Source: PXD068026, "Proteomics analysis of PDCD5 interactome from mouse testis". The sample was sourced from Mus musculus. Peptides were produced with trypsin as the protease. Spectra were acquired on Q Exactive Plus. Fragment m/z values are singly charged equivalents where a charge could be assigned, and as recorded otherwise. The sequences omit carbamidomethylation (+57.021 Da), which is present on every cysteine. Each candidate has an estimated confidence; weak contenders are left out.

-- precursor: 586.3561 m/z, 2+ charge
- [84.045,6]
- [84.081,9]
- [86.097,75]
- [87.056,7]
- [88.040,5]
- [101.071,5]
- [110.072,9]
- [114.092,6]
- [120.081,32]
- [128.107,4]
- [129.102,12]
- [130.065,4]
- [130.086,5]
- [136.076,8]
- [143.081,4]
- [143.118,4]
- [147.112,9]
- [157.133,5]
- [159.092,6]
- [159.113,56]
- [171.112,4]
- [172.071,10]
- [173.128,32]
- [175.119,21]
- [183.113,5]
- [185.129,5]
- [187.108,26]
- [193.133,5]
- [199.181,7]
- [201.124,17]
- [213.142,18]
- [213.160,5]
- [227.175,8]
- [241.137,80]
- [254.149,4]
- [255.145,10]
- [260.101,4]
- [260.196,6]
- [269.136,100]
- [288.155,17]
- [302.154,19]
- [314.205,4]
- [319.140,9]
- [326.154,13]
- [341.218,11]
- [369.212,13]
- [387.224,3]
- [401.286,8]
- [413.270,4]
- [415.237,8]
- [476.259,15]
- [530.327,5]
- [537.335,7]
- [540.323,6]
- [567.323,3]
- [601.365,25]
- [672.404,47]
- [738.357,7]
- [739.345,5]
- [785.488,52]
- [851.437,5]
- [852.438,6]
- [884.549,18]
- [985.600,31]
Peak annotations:
175.119  y1 +R
401.286  y3 +LL
530.327  y4 +E
601.365  y5 +A
672.404  y6 +A
785.488  y7 +L
884.549  y8 +V
985.600  y9 +T
187.108  b2 +SV
288.155  b3 +T
387.224  b4 +V
369.212  b4-H2O
159.113  a2
143.081  int. AA
157.133  int. LA-CO
173.128  int. VT-CO
183.113  int. VT-H2O
185.129  int. LA
199.181  int. LL-CO
201.124  int. VT
213.160  int. VL
227.175  int. LL
314.205  int. TVL
84.045  imm E-H2O
86.097  imm L/I
Peptide call: SVTVLAAELLR [high]
Precursor mass error: +0.4 ppm
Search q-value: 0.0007
From protein: T-complex protein 1 subunit beta (Cct2, P80314)
Residues: 101-111
Protein's organism: Mus musculus
Observed mass: 1170.698 Da
Cleavage: one end was not made by the enzyme